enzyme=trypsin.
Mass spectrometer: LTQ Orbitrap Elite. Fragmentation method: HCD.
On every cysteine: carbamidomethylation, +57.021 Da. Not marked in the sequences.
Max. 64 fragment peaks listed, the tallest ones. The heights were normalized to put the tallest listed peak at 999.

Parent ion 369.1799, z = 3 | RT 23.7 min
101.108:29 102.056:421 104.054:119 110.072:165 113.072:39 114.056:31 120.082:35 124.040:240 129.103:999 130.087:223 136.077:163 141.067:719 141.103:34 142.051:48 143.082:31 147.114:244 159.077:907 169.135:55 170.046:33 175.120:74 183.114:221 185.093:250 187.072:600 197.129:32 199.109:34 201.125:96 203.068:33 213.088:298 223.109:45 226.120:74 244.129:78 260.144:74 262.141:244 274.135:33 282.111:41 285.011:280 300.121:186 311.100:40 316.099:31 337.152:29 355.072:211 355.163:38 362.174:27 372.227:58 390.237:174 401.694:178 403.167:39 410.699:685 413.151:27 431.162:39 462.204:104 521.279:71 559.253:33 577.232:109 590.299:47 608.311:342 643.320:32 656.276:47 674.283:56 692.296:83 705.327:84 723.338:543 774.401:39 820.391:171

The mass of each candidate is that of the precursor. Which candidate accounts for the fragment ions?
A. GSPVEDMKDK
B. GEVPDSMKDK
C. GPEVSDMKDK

Best fit: B
b and y ions matched in the spectrum: 4 for A, 10 for B and 6 for C.

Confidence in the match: very high, 99%
Annotated peaks: 147.114 -> y1, 262.141 -> y2, 390.237 -> y3, 521.279 -> y4, 608.311 -> y5, 723.338 -> y6, 362.174 -> y6(2+), 820.391 -> y7, 410.699 -> y7(2+), 274.135 -> y7(3+), 187.072 -> b2, 129.103 -> y1-H2O, 130.087 -> y1-NH3, 244.129 -> y2-H2O, 372.227 -> y3-H2O, 590.299 -> y5-H2O, 705.327 -> y6-H2O, 401.694 -> y7-H2O(2+), 159.077 -> a2, 169.135 -> internal VP-CO, 185.093 -> internal PD-CO, 197.129 -> internal VP, 203.068 -> internal DS, 213.088 -> internal PD, 260.144 -> internal MK, 282.111 -> internal PDS-H2O, 300.121 -> internal PDS, 431.162 -> internal PDSM, 462.204 -> internal DSMK, 674.283 -> internal PDSMKD, 101.108 -> immonium K, 102.056 -> immonium E, 104.054 -> immonium M